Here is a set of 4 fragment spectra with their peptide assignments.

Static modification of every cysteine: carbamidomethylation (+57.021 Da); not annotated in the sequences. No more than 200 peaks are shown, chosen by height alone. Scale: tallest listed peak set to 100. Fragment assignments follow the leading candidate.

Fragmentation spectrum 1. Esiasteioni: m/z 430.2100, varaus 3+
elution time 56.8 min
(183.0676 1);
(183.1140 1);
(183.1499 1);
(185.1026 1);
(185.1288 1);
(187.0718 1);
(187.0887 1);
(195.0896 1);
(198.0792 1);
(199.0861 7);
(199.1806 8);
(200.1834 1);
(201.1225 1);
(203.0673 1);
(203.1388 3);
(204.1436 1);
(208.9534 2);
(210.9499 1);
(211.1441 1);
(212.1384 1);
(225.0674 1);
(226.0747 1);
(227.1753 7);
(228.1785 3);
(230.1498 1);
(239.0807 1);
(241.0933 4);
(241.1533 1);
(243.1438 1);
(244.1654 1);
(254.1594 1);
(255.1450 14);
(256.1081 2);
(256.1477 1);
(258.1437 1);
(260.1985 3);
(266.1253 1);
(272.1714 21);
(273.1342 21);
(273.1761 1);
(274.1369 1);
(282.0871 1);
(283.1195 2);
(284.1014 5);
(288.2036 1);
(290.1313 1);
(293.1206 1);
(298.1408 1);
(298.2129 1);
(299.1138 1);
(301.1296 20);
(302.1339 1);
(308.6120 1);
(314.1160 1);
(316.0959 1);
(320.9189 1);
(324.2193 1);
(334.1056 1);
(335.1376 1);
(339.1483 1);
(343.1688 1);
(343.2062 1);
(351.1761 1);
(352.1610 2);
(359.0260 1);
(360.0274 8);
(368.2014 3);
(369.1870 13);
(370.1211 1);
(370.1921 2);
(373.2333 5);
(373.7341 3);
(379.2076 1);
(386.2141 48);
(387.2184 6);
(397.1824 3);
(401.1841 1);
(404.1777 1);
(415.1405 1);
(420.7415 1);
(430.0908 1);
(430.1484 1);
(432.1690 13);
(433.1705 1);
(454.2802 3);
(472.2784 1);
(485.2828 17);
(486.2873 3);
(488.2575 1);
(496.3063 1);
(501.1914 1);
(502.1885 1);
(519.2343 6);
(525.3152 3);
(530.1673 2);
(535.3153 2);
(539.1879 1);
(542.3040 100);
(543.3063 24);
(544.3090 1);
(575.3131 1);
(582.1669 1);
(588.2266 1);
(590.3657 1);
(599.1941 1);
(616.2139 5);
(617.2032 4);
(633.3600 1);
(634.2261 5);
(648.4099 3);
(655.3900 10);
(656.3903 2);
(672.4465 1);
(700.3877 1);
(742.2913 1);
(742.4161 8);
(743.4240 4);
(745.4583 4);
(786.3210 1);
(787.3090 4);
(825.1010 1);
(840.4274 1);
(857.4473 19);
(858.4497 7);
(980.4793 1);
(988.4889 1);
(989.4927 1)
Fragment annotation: [(272.1714, "y(2) +PR"), (386.2141, "y(3) +N"), (485.2828, "y(4) +V"), (243.1438, "y(4)++"), (542.3040, "y(5) +G"), (655.3900, "y(6) +L"), (742.4161, "y(7) +S"), (857.4473, "y(8) +N(deam)"), (988.4889, "y(9) +M"), (301.1296, "b(2) +NW"), (432.1690, "b(3) +M"), (634.2261, "b(5) +N(deam)S"), (254.1594, "y(2)-H2O"), (255.1450, "y(2)-NH3"), (368.2014, "y(3)-H2O"), (369.1870, "y(3)-NH3"), (840.4274, "y(8)-NH3"), (283.1195, "b(2)-H2O"), (284.1014, "b(2)-NH3"), (415.1405, "b(3)-NH3"), (530.1673, "b(4)-NH3"), (616.2139, "b(5)-H2O"), (617.2032, "b(5)-NH3"), (786.3210, "b(7)-H2O"), (787.3090, "b(7)-NH3"), (273.1342, "a(2)"), (404.1777, "a(3)"), (183.1140, "int. SL-H2O"), (201.1225, "int. SL"), (203.0673, "int. N(deam)S"), (258.1437, "int. SLG"), (316.0959, "int. MN(deam)S-H2O"), (334.1056, "int. MN(deam)S"), (256.1477, "y(2)-NH3 iso1"), (273.1761, "y(2) iso1"), (274.1369, "a(2) iso1"), (302.1339, "b(2) iso1"), (370.1921, "y(3)-NH3 iso1"), (387.2184, "y(3) iso1"), (433.1705, "b(3) iso1"), (486.2873, "y(4) iso1"), (543.3063, "y(5) iso1"), (544.3090, "y(5) iso2"), (656.3903, "y(6) iso1"), (743.4240, "y(7) iso1"), (858.4497, "y(8) iso1"), (989.4927, "y(9) iso1")]
Sequences that fit:
1. NWMN(deam)SLGVNPR | 99%
PTMs: deamidation on N4

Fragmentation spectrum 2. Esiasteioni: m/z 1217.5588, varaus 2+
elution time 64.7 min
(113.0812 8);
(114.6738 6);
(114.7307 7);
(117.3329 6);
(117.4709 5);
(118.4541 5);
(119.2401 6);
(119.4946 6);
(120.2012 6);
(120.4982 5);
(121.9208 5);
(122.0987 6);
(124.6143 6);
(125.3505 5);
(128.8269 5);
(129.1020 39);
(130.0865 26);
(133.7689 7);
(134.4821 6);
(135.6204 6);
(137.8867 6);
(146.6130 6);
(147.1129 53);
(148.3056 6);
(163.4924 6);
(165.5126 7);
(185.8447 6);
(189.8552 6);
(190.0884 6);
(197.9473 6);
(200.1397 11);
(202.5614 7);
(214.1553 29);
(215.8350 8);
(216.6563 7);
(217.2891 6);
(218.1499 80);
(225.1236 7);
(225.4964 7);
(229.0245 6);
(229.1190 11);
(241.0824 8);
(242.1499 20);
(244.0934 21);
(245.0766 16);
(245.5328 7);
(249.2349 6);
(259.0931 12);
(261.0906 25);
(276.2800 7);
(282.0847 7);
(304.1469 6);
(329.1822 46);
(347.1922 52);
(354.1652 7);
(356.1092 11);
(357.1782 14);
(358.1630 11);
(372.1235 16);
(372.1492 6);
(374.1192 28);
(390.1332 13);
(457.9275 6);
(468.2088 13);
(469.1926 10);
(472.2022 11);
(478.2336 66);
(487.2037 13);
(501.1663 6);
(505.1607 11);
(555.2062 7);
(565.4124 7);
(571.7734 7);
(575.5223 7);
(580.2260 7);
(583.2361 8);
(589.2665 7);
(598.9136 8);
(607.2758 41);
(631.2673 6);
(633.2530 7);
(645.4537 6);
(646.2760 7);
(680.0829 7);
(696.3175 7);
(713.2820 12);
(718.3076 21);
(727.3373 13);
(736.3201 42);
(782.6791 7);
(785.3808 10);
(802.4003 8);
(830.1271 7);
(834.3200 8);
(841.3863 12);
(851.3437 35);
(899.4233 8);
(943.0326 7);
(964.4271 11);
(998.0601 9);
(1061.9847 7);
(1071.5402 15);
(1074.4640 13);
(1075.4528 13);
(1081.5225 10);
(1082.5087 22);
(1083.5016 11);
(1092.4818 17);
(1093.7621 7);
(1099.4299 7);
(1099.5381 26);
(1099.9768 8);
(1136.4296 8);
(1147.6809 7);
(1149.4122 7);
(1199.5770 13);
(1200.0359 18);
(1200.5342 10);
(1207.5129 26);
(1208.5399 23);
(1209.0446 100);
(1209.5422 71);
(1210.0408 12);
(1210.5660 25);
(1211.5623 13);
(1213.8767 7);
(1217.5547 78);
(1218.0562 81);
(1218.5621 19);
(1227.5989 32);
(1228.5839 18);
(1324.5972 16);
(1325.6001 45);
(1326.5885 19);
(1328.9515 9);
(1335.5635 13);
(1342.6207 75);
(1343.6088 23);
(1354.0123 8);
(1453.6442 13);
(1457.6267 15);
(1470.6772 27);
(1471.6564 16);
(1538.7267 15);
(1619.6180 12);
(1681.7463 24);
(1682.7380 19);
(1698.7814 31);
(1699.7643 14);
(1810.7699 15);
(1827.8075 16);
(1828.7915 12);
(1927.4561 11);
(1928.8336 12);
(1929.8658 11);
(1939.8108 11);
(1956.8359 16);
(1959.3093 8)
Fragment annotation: [(147.1129, "y(1) +K"), (218.1499, "y(2) +A"), (347.1922, "y(3) +E"), (478.2336, "y(4) +M"), (607.2758, "y(5) +E"), (736.3201, "y(6) +E"), (851.3437, "y(7) +D"), (964.4271, "y(8) +L"), (1092.4818, "y(9) +Q"), (1207.5129, "y(10) +D"), (1335.5635, "y(11) +Q"), (242.1499, "b(2) +QL"), (785.3808, "b(6)"), (899.4233, "b(7) +N"), (1099.5381, "b(9) +SL"), (1227.5989, "b(10) +Q"), (1342.6207, "b(11) +D"), (1470.6772, "b(12) +Q"), (1698.7814, "b(14) +LD"), (129.1020, "y(1)-H2O"), (130.0865, "y(1)-NH3"), (200.1397, "y(2)-H2O"), (329.1822, "y(3)-H2O"), (589.2665, "y(5)-H2O"), (718.3076, "y(6)-H2O"), (834.3200, "y(7)-NH3"), (1074.4640, "y(9)-H2O"), (1075.4528, "y(9)-NH3"), (225.1236, "b(2)-NH3"), (354.1652, "b(3)-NH3"), (1081.5225, "b(9)-H2O"), (1082.5087, "b(9)-NH3"), (1210.5660, "b(10)-NH3"), (1324.5972, "b(11)-H2O"), (1325.6001, "b(11)-NH3"), (1453.6442, "b(12)-NH3"), (727.3373, "b(12)-NH3++"), (1681.7463, "b(14)-NH3"), (841.3863, "b(14)-NH3++"), (1099.9768, "b(18)-H2O++"), (214.1553, "a(2)"), (1071.5402, "a(9)"), (1208.5399, "p-H2O++"), (1209.0446, "p-NH3++"), (1217.5547, "p++"), (229.1190, "int. LD"), (241.0824, "int. EE-H2O"), (244.0934, "int. QD"), (245.0766, "int. DE"), (259.0931, "int. EE"), (261.0906, "int. EM"), (356.1092, "int. DEE-H2O"), (357.1782, "int. LQD"), (358.1630, "int. LDE"), (372.1235, "int. EEM-H2O"), (372.1492, "int. QDQ"), (374.1192, "int. DEE"), (390.1332, "int. EEM"), (472.2022, "int. DQLD"), (487.2037, "int. LDEE"), (505.1607, "int. DEEM"), (1209.5422, "p-NH3++ iso1"), (1210.0408, "p-NH3++ iso2"), (1211.5623, "b(10)-NH3 iso1"), (1218.0562, "p++ iso1"), (1218.5621, "p++ iso2"), (1682.7380, "b(14)-NH3 iso1")]
Sequences that fit:
1. QLEEERNSLQDQLDEEMEAK | 99%
PTMs: none

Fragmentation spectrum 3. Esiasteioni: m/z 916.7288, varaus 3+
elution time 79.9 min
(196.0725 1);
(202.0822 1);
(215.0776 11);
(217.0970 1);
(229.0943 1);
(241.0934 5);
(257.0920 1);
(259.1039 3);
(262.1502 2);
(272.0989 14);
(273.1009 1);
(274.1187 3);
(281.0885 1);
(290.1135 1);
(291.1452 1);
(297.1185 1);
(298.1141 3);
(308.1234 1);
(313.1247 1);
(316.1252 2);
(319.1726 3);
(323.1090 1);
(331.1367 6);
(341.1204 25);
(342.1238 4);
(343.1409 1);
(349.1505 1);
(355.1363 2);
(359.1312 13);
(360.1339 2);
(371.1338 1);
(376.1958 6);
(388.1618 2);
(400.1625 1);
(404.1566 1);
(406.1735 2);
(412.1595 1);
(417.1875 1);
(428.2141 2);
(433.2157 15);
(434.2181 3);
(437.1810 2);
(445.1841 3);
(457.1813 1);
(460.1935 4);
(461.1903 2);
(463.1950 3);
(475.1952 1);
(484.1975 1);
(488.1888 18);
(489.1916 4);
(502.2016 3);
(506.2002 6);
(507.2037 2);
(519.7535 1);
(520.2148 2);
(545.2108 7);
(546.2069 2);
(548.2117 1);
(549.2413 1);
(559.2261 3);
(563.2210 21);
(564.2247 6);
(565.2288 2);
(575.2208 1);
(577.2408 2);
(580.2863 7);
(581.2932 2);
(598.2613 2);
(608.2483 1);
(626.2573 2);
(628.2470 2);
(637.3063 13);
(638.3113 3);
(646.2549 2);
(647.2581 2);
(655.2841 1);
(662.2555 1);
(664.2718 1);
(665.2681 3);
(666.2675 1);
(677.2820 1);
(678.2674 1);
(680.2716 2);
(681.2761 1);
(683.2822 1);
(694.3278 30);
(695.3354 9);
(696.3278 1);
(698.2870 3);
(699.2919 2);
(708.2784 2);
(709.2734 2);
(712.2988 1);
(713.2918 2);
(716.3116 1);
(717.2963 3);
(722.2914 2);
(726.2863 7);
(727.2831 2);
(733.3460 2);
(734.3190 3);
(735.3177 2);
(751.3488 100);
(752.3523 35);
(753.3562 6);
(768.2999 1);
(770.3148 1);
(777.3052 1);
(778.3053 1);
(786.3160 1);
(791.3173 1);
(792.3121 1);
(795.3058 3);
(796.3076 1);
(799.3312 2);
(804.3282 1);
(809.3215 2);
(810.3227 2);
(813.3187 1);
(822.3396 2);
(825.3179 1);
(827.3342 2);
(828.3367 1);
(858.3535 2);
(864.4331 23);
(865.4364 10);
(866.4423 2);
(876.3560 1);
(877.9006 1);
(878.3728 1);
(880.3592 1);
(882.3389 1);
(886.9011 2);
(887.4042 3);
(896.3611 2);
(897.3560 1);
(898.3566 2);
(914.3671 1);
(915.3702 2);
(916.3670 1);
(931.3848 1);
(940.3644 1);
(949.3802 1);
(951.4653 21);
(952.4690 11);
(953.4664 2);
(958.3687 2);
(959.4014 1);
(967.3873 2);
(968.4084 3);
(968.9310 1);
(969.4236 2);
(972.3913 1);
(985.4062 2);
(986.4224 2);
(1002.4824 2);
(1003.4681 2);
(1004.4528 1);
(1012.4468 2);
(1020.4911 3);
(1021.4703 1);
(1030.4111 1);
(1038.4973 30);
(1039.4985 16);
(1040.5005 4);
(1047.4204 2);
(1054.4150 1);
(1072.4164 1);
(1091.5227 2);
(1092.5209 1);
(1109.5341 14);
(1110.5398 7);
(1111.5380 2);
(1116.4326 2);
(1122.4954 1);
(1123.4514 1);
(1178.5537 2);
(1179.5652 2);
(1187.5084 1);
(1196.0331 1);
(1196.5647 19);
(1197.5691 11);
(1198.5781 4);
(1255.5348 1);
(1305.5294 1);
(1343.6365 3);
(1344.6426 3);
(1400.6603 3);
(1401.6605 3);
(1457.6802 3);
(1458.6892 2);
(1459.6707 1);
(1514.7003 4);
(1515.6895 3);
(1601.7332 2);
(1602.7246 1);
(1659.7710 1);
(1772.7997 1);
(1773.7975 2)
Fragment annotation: [(262.1502, "y(2) +SR"), (319.1726, "y(3) +G"), (376.1958, "y(4) +G"), (433.2157, "y(5) +G"), (580.2863, "y(6) +F"), (637.3063, "y(7) +G"), (694.3278, "y(8) +G"), (751.3488, "y(9) +G"), (864.4331, "y(10) +L"), (951.4653, "y(11) +S"), (1038.4973, "y(12) +S"), (519.7535, "y(12)++"), (1109.5341, "y(13) +A"), (1196.5647, "y(14) +S"), (1343.6365, "y(15) +F"), (1400.6603, "y(16) +G"), (1457.6802, "y(17) +G"), (1514.7003, "y(18) +G"), (1601.7332, "y(19) +S"), (1772.7997, "y(22) +GGG"), (886.9011, "y(22)++"), (215.0776, "b(3) +(carb)-GGG"), (272.0989, "b(4) +G"), (359.1312, "b(5) +S"), (506.2002, "b(6) +F"), (563.2210, "b(7) +G"), (726.2863, "b(8) +Y"), (813.3187, "b(9) +S"), (734.3190, "y(9)-NH3"), (1020.4911, "y(12)-H2O"), (1021.4703, "y(12)-NH3"), (1091.5227, "y(13)-H2O"), (1178.5537, "y(14)-H2O"), (877.9006, "y(22)-H2O++"), (341.1204, "b(5)-H2O"), (488.1888, "b(6)-H2O"), (545.2108, "b(7)-H2O"), (708.2784, "b(8)-H2O"), (795.3058, "b(9)-H2O"), (958.3687, "b(10)-H2O"), (1072.4164, "b(12)-H2O"), (331.1367, "a(5)"), (698.2870, "a(8)"), (202.0822, "int. GGS"), (259.1039, "int. GGGS"), (290.1135, "int. GYS-H2O"), (308.1234, "int. GYS"), (349.1505, "int. GGSF"), (273.1009, "b(4) iso1"), (342.1238, "b(5)-H2O iso1"), (360.1339, "b(5) iso1"), (434.2181, "y(5) iso1"), (489.1916, "b(6)-H2O iso1"), (507.2037, "b(6) iso1"), (564.2247, "b(7) iso1"), (565.2288, "b(7) iso2"), (581.2932, "y(6) iso1"), (638.3113, "y(7) iso1"), (695.3354, "y(8) iso1"), (699.2919, "a(8) iso1"), (727.2831, "b(8) iso1"), (735.3177, "y(9)-NH3 iso1"), (752.3523, "y(9) iso1"), (753.3562, "y(9) iso2"), (796.3076, "b(9)-H2O iso1"), (865.4364, "y(10) iso1"), (866.4423, "y(10) iso2"), (887.4042, "y(22)++ iso1"), (952.4690, "y(11) iso1"), (953.4664, "y(11) iso2"), (1039.4985, "y(12) iso1"), (1040.5005, "y(12) iso2"), (1092.5209, "y(13)-H2O iso1"), (1110.5398, "y(13) iso1"), (1111.5380, "y(13) iso2"), (1179.5652, "y(14)-H2O iso1"), (1197.5691, "y(14) iso1"), (1198.5781, "y(14) iso2"), (1344.6426, "y(15) iso1"), (1401.6605, "y(16) iso1"), (1458.6892, "y(17) iso1"), (1602.7246, "y(19) iso1"), (1773.7975, "y(22) iso1")]
Sequences that fit:
1. (carb)-GGGGSFGYSYGGGSGGGFSASSLGGGFGGGSR | 99%
PTMs: carbamylation on the N-terminus

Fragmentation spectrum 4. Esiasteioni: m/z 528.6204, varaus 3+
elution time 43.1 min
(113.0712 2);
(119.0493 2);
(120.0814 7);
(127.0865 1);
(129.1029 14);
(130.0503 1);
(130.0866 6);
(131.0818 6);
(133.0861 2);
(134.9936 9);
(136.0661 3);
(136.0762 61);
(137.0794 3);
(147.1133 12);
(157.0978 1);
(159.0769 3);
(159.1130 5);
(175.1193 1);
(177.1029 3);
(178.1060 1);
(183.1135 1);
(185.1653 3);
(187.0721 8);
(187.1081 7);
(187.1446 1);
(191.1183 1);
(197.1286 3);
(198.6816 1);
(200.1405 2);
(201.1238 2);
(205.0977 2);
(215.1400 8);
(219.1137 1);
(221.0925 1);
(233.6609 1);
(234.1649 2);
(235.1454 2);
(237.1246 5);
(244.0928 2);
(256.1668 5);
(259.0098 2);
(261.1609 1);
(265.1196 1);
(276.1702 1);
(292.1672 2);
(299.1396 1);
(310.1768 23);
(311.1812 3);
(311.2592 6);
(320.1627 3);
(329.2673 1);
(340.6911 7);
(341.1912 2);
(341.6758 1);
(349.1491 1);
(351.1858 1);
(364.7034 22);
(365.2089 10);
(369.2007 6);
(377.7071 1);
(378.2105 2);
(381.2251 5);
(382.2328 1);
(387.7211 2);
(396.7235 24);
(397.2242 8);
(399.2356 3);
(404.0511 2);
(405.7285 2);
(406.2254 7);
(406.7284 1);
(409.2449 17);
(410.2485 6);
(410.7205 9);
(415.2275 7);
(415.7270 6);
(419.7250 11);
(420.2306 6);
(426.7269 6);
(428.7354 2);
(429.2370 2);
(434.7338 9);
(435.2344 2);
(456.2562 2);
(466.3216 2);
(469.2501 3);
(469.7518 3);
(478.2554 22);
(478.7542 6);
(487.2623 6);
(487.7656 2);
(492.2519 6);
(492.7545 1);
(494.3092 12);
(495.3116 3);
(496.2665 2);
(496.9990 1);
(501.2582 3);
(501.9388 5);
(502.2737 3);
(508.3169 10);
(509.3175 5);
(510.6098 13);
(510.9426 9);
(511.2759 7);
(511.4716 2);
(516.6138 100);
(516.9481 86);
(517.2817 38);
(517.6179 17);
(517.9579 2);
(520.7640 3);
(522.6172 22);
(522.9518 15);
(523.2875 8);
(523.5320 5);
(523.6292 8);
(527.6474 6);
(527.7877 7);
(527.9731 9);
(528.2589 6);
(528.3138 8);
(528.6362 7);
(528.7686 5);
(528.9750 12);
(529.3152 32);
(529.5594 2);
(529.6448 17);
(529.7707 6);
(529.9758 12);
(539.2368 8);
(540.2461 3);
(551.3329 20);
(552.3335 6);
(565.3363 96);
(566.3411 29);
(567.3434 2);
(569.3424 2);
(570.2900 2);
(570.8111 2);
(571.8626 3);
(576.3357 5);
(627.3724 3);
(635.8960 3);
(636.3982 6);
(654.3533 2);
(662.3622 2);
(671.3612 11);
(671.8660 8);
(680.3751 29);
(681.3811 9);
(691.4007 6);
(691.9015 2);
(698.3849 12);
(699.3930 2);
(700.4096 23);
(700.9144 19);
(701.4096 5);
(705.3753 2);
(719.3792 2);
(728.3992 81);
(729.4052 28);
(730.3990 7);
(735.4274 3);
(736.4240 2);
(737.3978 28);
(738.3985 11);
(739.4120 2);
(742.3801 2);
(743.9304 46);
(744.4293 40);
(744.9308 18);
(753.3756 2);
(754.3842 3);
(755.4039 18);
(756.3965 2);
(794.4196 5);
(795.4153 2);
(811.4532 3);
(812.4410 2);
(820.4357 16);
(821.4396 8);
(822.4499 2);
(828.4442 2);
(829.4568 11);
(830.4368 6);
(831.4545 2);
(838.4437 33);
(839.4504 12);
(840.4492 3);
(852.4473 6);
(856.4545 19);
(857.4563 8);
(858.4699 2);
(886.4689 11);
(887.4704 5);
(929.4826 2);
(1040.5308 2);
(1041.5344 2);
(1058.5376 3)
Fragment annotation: [(147.1133, "y(1) +K"), (310.1768, "y(2) +Y"), (409.2449, "y(3) +V"), (508.3169, "y(4) +V"), (565.3363, "y(5) +G"), (728.3992, "y(6) +Y"), (364.7034, "y(6)++"), (829.4568, "y(7) +T"), (415.2275, "y(7)++"), (886.4689, "y(8) +G"), (755.4039, "b(7)"), (129.1029, "y(1)-H2O"), (130.0866, "y(1)-NH3"), (292.1672, "y(2)-H2O"), (406.2254, "y(7)-H2O++"), (434.7338, "y(8)-H2O++"), (369.2007, "b(7)-H2O++"), (419.7250, "b(8)-H2O++"), (501.2582, "b(9)-H2O++"), (522.6172, "p-H2O+++"), (131.0818, "int. GT-CO"), (157.0978, "int. GV"), (159.0769, "int. GT"), (187.0721, "int. GE"), (221.0925, "int. YG"), (237.1246, "int. TY-CO"), (244.0928, "int. GEG"), (256.1668, "int. GVV"), (265.1196, "int. TY"), (320.1627, "int. YGV"), (136.0762, "imm. Y"), (137.0794, "imm. Y iso1"), (311.1812, "y(2) iso1"), (365.2089, "y(6)++ iso1"), (406.7284, "y(7)-H2O++ iso1"), (410.2485, "y(3) iso1"), (415.7270, "y(7)++ iso1"), (420.2306, "b(8)-H2O++ iso1"), (435.2344, "y(8)-H2O++ iso1"), (509.3175, "y(4) iso1"), (522.9518, "p-H2O+++ iso1"), (523.2875, "p-H2O+++ iso2"), (566.3411, "y(5) iso1"), (567.3434, "y(5) iso2"), (729.4052, "y(6) iso1"), (887.4704, "y(8) iso1")]
Sequences that fit:
1. (ac)-VEKIGEGTYGVVYK | 90%
PTMs: acetylation on the N-terminus

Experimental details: The sample derives from Homo sapiens. Peptides were produced with trypsin as the protease. MS/MS fragmentation: HCD.